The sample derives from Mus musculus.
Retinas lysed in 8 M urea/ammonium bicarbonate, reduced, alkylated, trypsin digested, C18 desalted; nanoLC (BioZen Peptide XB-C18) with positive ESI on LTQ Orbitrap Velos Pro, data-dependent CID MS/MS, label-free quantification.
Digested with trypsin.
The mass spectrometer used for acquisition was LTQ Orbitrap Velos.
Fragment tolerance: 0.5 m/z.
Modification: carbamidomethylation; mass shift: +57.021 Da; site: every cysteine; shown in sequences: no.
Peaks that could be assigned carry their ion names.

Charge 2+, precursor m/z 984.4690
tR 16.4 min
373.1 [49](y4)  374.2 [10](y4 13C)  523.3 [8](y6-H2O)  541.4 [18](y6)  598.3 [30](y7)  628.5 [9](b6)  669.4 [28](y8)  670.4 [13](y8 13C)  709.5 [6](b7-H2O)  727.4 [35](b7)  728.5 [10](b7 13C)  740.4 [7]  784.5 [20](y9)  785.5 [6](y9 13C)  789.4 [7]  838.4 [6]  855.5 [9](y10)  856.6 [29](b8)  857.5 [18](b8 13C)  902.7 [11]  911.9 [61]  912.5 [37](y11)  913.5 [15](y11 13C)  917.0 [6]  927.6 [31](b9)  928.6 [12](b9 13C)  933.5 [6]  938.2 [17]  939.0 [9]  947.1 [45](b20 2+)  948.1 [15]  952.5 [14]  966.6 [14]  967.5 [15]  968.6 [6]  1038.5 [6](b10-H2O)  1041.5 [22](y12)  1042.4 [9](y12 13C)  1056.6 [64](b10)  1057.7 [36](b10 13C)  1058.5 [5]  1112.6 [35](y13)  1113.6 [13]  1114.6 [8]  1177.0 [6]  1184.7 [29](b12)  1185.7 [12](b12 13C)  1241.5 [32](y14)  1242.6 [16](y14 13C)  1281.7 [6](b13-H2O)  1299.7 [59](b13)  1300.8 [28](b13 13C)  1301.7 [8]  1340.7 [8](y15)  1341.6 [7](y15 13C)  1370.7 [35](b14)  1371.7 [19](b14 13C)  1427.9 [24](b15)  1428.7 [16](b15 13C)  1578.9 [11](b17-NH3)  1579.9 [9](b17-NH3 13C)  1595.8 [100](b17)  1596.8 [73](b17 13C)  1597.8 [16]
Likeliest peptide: LGKSNQVEAEGADAGPAPEAG
Est. probability: 0.99
Calculated mass: 1966.9232 Da; Error: +0.1 ppm; Share of listed intensity explained: 81%; Cleavages seen: 12 of 20; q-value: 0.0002; Protein match: Peripherin-2 (Prph2, P15499); Neutral mass: 1966.923 Da